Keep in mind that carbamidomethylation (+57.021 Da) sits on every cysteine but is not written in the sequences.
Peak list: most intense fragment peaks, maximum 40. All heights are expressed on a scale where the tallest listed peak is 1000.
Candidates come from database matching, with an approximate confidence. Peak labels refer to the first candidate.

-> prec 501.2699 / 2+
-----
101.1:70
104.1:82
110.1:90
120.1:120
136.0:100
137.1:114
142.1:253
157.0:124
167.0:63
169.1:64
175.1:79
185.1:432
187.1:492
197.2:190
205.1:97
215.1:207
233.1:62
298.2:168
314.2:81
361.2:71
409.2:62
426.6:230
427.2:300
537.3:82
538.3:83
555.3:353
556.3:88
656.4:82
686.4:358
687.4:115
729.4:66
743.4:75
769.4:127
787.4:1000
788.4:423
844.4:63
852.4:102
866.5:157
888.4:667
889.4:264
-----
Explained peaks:
185.1: y1 +R[Label:13C(6)15N(4)]
314.2: y2 +E
427.2: y3 +L
555.3: y4 +Q
686.4: y5 +M
787.4: y6 +T
888.4: y7 +T
215.1: b2 +IT
167.0: y1-18
409.2: y3-18
537.3: y4-18
538.3: y4-17
769.4: y6-18
197.2: b2-18
298.2: b3-18
187.1: a2
104.1: imm. M
556.3: y4 isotope
687.4: y5 isotope
788.4: y6 isotope
889.4: y7 isotope
Peptide call: ITTMQLER[Label:13C(6)15N(4)] 0.99
Chemical formula: C35[13C]6H74N8[15N]4O14S
Mass error: +0.2 ppm
Explained intensity: 74%
Protein: Eukaryotic translation initiation factor 3 subunit A (EIF3A, Q14152)
Position in protein: 733-740
Taxon: Homo sapiens
Neutral mass: 1000.525 Da
Residues whose order the peaks leave open: none

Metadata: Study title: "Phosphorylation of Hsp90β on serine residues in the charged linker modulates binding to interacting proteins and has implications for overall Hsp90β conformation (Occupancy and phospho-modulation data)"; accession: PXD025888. The biological material was derived from Homo sapiens. Tandem mass spectra were obtained on Orbitrap Fusion. MS2 resolution: low (0.5 m/z tolerance).